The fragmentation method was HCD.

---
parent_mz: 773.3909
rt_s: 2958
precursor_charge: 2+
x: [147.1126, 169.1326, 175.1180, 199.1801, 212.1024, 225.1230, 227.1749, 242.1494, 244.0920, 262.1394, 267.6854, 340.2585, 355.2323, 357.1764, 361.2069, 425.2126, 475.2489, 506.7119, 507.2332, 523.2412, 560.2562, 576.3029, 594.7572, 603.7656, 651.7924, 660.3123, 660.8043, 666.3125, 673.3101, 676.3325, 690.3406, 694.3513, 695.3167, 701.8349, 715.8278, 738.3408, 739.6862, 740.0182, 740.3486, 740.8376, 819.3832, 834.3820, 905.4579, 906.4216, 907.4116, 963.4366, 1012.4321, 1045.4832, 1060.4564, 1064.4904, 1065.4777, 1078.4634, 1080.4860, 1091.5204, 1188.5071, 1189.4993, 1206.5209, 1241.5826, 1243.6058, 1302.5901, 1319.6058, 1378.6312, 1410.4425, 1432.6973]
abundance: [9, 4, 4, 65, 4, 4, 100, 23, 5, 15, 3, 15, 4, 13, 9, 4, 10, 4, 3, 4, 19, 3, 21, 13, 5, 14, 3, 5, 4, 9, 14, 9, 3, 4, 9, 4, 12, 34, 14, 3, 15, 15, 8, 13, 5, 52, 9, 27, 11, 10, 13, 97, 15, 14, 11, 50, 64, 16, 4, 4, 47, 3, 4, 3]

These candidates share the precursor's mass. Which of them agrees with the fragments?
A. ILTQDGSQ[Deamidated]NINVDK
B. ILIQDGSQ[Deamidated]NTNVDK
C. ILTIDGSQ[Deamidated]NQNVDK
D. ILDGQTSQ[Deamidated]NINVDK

Candidate B. Matched b and y ions by option: 8 for A, 17 for B, 8 for C and 8 for D.

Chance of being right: 98%
Annotation: 147.1126 (y1); 199.1801 (a2); 227.1749 (b2); 242.1494 (IQ internal); 244.0920 (QD internal); 262.1394 (y2); 340.2585 (b3); 355.2323 (LIQ internal); 357.1764 (IQD internal); 361.2069 (y3); 475.2489 (y4); 576.3029 (y5); 594.7572 (y11-18^2); 603.7656 (y11^2); 651.7924 (y12-17^2); 660.3123 (y12^2); 673.3101 (y6-17); 690.3406 (y6); 819.3832 (y7); 906.4216 (y8); 963.4366 (y9); 1060.4564 (y10-18); 1078.4634 (y10); 1188.5071 (y11-18); 1189.4993 (y11-17); 1206.5209 (y11); 1302.5901 (y12-17); 1319.6058 (y12); 1432.6973 (y13)